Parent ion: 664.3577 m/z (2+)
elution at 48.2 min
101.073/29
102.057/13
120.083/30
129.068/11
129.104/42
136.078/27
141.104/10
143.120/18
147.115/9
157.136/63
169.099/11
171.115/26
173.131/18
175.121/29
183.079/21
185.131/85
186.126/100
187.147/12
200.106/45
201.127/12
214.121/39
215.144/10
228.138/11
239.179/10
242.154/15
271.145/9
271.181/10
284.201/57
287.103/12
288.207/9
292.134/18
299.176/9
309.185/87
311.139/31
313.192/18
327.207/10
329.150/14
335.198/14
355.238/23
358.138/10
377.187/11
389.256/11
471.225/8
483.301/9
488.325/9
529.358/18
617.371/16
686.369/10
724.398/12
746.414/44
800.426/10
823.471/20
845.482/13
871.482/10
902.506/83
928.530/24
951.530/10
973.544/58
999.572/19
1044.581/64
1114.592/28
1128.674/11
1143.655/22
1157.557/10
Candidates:
1) NVYQVEFISTK	0.99
Modified residues: none
Molecular formula: C61H94N14O19
Precursor error: +14.2 ppm
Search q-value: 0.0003
Order taken from the database: N1-V2, E6-I8, S9-T10
Annotation: Q immonium = 101.073, E immonium = 102.057, F immonium = 120.083, y1-H2O = 129.104, Y immonium = 136.078, y1 = 147.115, a2 = 186.126, b2 = 214.121, y3 = 335.198, b3 = 377.187, y6 = 724.398, y7 = 823.471, y8 = 951.530, y9 = 1114.592

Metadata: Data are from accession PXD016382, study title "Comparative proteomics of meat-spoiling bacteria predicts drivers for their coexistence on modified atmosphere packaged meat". Digestion was done with trypsin. The instrument was Q Exactive HF-X, and the fragmentation method was HCD.